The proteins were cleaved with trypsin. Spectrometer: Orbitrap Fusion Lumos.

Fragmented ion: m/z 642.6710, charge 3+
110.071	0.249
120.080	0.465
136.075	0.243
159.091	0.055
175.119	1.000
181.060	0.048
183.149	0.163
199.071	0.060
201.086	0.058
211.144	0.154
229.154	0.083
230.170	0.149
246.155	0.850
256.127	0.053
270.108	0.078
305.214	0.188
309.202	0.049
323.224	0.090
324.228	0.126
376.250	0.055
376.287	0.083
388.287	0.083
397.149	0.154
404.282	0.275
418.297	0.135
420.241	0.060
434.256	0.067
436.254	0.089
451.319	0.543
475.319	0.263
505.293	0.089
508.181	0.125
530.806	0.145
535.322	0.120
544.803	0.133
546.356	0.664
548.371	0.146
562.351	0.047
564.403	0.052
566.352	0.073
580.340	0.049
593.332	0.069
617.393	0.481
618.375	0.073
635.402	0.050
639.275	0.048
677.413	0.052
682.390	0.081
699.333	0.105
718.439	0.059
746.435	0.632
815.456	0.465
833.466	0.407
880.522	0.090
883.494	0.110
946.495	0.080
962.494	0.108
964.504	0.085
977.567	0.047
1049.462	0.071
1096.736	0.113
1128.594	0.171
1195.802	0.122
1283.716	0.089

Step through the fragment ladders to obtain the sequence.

Neutral mass 1924.991 Da (precursor m/z 642.6710, 3+).

y series, C-terminal residue first, counted from water plus a proton (19.018):
y1 175.119: +156.101 = R
y2 246.155: +71.036 = A
y3 397.149: +150.994 = C(+47.98)
y5 639.275: +242.126 = a gap, perhaps E + L/I
y? 962.494: +323.219 = an unresolved gap
Beyond the last y ion, up to the whole peptide (MH+): 963.50 = an unresolved gap

b ladder as read from the N-terminus, with a proton (1.007) as the base:
b1 404.282: +403.275 = V with the terminal +304.21
b2 475.319: +71.037 = A
b3 546.356: +71.037 = A
b4 617.393: +71.037 = A
b5 746.435: +129.042 = E
b6 833.466: +87.031 = S
b7 964.504: +131.038 = M

From these steps alone: (+304.21)-VAAAESM(323.219 Da)(242.126 Da)C(+47.98)AR.

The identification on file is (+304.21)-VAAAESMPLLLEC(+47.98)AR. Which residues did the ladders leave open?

Gap 323.219 -> PLL (323.221)
Gap 242.126 -> LE (242.127)
Calculated mass 1924.992 Da; observed 1924.991 Da.

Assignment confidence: fairly confident
Assignments:
- 175.119: y1
- 246.155: y2
- 397.149: y3
- 639.275: y5
- 962.494: y8
- 404.282: b1
- 475.319: b2
- 546.356: b3
- 617.393: b4
- 746.435: b5
- 833.466: b6
- 964.504: b7
- 508.181: y4-H2O
- 815.456: b6-H2O
- 946.495: b7-H2O
- 376.287: a1
- 718.439: a5
- 183.149: internal-PL-CO
- 201.086: internal-AE
- 211.144: internal-PL
- 324.228: internal-PLL
- 566.352: internal-PLLLE
- 305.214: cleaved tag